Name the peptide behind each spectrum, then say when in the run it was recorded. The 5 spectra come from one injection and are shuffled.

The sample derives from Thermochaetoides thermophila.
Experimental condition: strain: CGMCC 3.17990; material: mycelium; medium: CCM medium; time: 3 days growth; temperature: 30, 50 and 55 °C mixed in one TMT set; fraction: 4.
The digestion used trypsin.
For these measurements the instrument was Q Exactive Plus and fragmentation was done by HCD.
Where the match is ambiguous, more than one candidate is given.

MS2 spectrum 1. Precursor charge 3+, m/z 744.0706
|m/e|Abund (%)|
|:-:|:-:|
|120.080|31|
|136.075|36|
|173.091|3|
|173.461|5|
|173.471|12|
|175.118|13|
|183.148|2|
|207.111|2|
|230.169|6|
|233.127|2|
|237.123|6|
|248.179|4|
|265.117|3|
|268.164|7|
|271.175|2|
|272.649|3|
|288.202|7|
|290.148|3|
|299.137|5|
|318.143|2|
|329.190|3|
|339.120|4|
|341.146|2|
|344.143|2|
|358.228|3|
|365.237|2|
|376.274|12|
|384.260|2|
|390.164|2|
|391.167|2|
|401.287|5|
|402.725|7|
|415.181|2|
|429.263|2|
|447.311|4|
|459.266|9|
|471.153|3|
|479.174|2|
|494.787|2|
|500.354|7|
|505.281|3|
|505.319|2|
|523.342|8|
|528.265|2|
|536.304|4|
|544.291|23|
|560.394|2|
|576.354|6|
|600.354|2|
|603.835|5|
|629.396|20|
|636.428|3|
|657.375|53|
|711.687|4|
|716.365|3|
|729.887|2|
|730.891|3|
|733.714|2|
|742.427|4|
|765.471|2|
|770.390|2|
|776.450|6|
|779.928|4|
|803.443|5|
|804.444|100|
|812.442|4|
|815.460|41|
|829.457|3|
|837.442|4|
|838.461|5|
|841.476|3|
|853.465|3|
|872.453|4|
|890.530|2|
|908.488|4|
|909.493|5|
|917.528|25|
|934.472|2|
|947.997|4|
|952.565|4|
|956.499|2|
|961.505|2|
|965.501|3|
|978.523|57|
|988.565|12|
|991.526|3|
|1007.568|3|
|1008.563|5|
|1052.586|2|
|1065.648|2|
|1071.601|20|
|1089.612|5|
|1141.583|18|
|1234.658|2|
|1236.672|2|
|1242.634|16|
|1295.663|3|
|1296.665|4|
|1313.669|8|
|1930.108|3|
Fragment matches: 175.118 [y1+ +R] | 288.202 [y2+ +L] | 401.287 [y3+ +L] | 500.354 [y4+ +V] | 629.396 [y5+ +E] | 815.460 [y7+ +AN[+0.9840]] | 978.523 [y8+ +Y] | 1141.583 [y9+ +Y] | 1242.634 [y10+ +T] | 1313.669 [y11+ +A] | 358.228 [b1+ +[+229.1629]-Q] | 429.263 [b2+ +A] | 544.291 [b3+ +D] | 657.375 [b4+ +L] | 804.444 [b5+ +F] | 917.528 [b6+ +L] | 988.565 [b7+ +A] | 1089.612 [b8+ +T] | 271.175 [y2-NH3+] | 384.260 [y3-NH3+] | 961.505 [y8-NH3+] | 1295.663 [y11-H2O+] | 1071.601 [b8-H2O+] | 1234.658 [b9-H2O+] | 776.450 [a5+] | 173.091 [internal AT] | 237.123 [internal TY-CO] | 265.117 [internal TY] | 344.143 [internal N[+0.9840]EV] | 415.181 [internal AN[+0.9840]EV] | 479.174 [internal YAN[+0.9840]E] | 120.080 [imm F] | 136.075 [imm Y] | 230.169 [whole tag] | 1296.665 [y11-H2O+ isotope]
Possible sequences: {"[+229.1629]-QADLFLATYYAN[+0.9840]EVLLR": "98%"}
Eluted at 36.1 min

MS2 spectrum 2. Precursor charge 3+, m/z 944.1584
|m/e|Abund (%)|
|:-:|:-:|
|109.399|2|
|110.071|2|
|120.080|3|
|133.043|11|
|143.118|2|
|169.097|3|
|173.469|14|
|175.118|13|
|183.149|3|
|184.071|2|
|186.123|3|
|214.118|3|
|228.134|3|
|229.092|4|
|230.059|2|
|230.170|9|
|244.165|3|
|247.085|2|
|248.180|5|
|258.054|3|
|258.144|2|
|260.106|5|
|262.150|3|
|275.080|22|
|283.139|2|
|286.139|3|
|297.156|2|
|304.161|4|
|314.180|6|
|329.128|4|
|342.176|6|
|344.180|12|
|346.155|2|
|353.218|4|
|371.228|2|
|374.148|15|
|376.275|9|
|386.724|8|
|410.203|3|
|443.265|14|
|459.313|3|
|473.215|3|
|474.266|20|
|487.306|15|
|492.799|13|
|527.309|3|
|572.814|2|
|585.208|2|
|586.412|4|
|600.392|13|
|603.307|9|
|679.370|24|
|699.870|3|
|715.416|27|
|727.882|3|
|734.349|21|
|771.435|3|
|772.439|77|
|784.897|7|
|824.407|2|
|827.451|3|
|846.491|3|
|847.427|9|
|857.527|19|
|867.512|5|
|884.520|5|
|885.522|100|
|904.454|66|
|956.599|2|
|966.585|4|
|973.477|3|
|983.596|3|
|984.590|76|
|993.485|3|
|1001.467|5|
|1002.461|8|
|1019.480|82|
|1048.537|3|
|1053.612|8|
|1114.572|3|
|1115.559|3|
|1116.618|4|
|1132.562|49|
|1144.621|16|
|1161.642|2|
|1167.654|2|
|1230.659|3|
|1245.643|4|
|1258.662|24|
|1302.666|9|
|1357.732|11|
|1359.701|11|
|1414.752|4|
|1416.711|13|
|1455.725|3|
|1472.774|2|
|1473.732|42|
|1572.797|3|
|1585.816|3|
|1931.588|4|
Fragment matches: 175.118 [y1+ +R] | 304.161 [y2+ +E] | 474.266 [y4+ +GL] | 603.307 [y5+ +E] | 734.349 [y6+ +M] | 847.427 [y7+ +I] | 904.454 [y8+ +G] | 1019.480 [y9+ +N[+0.9840]] | 1132.562 [y10+ +L] | 1245.643 [y11+ +L] | 1302.666 [y12+ +G] | 1359.701 [y13+ +G] | 1416.711 [y14+ +G] | 1473.732 [y15+ +G] | 1572.797 [y16+ +V] | 973.477 [y19++ +VC[+57.0215]N] | 487.306 [b3+ +[+229.1629]-TGV] | 600.392 [b4+ +I] | 715.416 [b5+ +D] | 772.439 [b6+ +G] | 885.522 [b7+ +I] | 984.590 [b8+ +V] | 1144.621 [b9+ +C[+57.0215]] | 1258.662 [b10+ +N] | 1357.732 [b11+ +V] | 1414.752 [b12+ +G] | 1585.816 [b15+ +GGG] | 1001.467 [y9-H2O+] | 1002.461 [y9-NH3+] | 1455.725 [y15-H2O+] | 867.512 [b7-H2O+] | 966.585 [b8-H2O+] | 459.313 [a3+] | 857.527 [a7+] | 956.599 [a8+] | 186.123 [internal NV-CO] | 214.118 [internal NV] | 228.134 [internal GGL] | 229.092 [internal GGGG] | 247.085 [internal C[+57.0215]N-CO] | 260.106 [internal VC[+57.0215]] | 275.080 [internal C[+57.0215]N] | 286.139 [internal IDG] | 374.148 [internal VC[+57.0215]N] | 473.215 [internal VC[+57.0215]NV] | 133.043 [imm C(cam)] | 230.170 [whole tag]
Possible sequences: {"[+229.1629]-TGVIDGIVC[+57.0215]NVGGGGLLN[+0.9840]GIMEGLER": "99%"}
Eluted at 34.2 min

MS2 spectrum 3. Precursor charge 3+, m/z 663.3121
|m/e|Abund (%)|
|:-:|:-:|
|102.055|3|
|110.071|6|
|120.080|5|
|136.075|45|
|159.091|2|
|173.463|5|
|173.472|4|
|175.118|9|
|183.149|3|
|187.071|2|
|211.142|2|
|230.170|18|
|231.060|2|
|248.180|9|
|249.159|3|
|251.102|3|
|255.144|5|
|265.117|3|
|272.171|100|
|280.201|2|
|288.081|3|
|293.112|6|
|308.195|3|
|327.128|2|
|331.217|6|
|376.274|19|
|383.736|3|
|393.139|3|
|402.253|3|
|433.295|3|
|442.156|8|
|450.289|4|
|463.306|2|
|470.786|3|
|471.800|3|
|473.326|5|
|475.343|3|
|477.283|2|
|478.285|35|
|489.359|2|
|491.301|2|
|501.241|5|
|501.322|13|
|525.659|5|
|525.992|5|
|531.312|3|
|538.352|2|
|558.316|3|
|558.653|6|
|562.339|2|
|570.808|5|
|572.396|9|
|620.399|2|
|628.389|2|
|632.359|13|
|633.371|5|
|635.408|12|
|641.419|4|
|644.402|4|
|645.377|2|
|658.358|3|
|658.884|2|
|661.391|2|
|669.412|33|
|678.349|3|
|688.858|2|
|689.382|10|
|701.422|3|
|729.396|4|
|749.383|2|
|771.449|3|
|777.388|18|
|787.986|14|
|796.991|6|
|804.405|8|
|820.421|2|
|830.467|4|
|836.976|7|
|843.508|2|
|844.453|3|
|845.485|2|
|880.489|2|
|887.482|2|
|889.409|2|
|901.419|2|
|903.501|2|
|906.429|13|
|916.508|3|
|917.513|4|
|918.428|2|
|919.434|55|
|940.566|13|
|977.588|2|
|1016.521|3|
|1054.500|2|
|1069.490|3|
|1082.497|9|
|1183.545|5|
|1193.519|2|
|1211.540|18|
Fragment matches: 175.118 [y1+ +R] | 272.171 [y2+ +P] | 501.241 [y4+ +ND] | 777.388 [y6+ +IY] | 906.429 [y7+ +E] | 1069.490 [y8+ +Y] | 331.217 [b1+ +[+229.1629]-T] | 478.285 [b2+ +F] | 632.359 [b4+ +PG] | 689.382 [b5+ +G] | 804.405 [b6+ +N[+0.9840]] | 919.434 [b7+ +D] | 1082.497 [b8+ +Y] | 1211.540 [b9+ +E] | 255.144 [y2-NH3+] | 889.409 [y7-NH3+] | 901.419 [b7-H2O+] | 1193.519 [b9-H2O+] | 450.289 [a2+] | 661.391 [a5+] | 1054.500 [a8+] | 1183.545 [a9+] | 231.060 [internal N[+0.9840]D] | 265.117 [internal YE-CO] | 288.081 [internal GN[+0.9840]D] | 293.112 [internal YE] | 327.128 [internal NDP] | 393.139 [internal YND] | 442.156 [internal PGGN[+0.9840]D] | 102.055 [imm E] | 120.080 [imm F] | 136.075 [imm Y] | 230.170 [whole tag]
Possible sequences: {"[+229.1629]-TFPGGN[+0.9840]DYEIYNDPR": "99%"}
Eluted at 22.9 min

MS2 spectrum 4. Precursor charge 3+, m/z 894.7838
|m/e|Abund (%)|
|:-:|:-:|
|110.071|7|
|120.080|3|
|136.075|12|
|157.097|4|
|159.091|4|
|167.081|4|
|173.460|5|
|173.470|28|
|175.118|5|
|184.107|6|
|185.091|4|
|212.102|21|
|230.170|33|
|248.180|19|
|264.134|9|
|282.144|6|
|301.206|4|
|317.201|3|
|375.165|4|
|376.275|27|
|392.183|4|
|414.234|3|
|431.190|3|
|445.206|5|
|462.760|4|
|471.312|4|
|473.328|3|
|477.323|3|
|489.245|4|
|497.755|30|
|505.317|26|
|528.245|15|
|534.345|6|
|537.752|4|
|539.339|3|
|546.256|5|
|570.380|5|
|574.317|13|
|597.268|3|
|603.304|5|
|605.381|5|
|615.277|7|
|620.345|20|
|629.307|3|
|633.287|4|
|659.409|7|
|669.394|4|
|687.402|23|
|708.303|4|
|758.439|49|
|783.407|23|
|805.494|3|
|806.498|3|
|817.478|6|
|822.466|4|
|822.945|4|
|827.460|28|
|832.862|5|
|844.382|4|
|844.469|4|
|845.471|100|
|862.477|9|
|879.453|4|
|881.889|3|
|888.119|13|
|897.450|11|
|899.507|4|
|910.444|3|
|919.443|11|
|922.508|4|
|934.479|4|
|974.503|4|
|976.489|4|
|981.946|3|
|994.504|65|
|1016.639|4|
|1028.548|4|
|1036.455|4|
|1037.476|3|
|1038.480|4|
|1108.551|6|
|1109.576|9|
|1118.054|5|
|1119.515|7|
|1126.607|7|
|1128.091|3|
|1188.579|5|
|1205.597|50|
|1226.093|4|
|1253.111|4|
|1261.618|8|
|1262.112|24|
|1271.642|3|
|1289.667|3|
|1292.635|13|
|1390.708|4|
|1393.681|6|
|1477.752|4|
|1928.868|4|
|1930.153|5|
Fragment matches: 376.275 [y1+ +K[+229.1629]] | 505.317 [y2+ +E] | 620.345 [y3+ +D] | 783.407 [y4+ +Y] | 897.450 [y5+ +N] | 994.504 [y6+ +P] | 497.755 [y6++] | 1108.551 [y7+ +N] | 1205.597 [y8+ +P] | 603.304 [y8++] | 1292.635 [y9+ +S] | 1393.681 [y10+ +T] | 919.443 [y14++] | 301.206 [b1+ +[+229.1629]-A] | 574.317 [b3+ +WS] | 687.402 [b4+ +I] | 758.439 [b5+ +A] | 845.471 [b6+ +S] | 1126.607 [b9+ +PPS] | 1289.667 [b10+ +Y] | 1390.708 [b11+ +T] | 1477.752 [b12+ +S] | 976.489 [y6-H2O+] | 489.245 [y6-NH3++] | 1188.579 [y8-NH3+] | 910.444 [y14-H2O++] | 669.394 [b4-H2O+] | 827.460 [b6-H2O+] | 659.409 [a4+] | 817.478 [a6+] | 157.097 [internal SP-CO] | 167.081 [internal SP-H2O] | 184.107 [internal PN-CO] | 185.091 [internal SP] | 212.102 [internal PN] | 264.134 [internal SPP-H2O] | 282.144 [internal SPP] | 375.165 [internal PNY] | 445.206 [internal PPSY] | 546.256 [internal PPSYT] | 633.287 [internal PPSYTS] | 136.075 [imm Y] | 159.091 [imm W] | 230.170 [whole tag]
Possible sequences: {"[+229.1629]-AWSIASPPSYTSPNPNYDEK[+229.1629]": "99%"}
Eluted at 25.7 min

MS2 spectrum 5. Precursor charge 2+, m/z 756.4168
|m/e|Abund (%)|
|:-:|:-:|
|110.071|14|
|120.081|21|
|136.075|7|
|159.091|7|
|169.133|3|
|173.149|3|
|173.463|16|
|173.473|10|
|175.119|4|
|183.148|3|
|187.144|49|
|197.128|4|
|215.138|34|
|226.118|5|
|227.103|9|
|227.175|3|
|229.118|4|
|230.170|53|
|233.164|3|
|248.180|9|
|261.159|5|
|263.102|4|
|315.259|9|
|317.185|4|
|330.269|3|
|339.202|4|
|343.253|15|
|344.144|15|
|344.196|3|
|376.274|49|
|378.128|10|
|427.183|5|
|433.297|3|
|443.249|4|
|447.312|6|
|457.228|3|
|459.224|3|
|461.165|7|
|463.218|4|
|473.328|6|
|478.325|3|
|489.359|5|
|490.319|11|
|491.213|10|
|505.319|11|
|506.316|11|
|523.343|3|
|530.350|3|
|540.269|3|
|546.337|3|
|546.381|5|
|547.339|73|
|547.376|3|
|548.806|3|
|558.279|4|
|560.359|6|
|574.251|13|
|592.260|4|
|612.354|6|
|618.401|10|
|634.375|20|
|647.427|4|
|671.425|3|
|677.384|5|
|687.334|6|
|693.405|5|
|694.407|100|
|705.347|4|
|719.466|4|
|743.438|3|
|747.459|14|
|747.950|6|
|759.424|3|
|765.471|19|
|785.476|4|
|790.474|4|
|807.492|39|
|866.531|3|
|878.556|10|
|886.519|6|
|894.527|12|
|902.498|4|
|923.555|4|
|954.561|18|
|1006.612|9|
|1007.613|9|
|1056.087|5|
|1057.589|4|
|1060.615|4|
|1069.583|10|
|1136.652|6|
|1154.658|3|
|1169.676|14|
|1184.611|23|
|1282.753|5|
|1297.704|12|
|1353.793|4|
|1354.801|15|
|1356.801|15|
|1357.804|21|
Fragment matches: 376.274 [y1+ +K[+229.1629]] | 490.319 [y2+ +N] | 547.339 [y3+ +G] | 694.407 [y4+ +F] | 807.492 [y5+ +L] | 954.561 [y6+ +F] | 1069.583 [y7+ +D] | 1184.611 [y8+ +D] | 1297.704 [y9+ +I] | 215.138 [b2+ +TI] | 443.249 [b4+ +ID] | 558.279 [b5+ +D] | 705.347 [b6+ +F] | 677.384 [y4-NH3+] | 197.128 [b2-H2O+] | 540.269 [b5-H2O+] | 687.334 [b6-H2O+] | 187.144 [a2+] | 227.175 [internal II] | 229.118 [internal ID] | 233.164 [internal FL-CO] | 261.159 [internal FL] | 263.102 [internal DF] | 344.144 [internal IDD] | 378.128 [internal DDF] | 457.228 [internal IIDD] | 491.213 [internal IDDF] | 120.081 [imm F] | 230.170 [whole tag]
Possible sequences: {"TIIDDFLFGNK[+229.1629]": "99%"}
Eluted at 33.7 min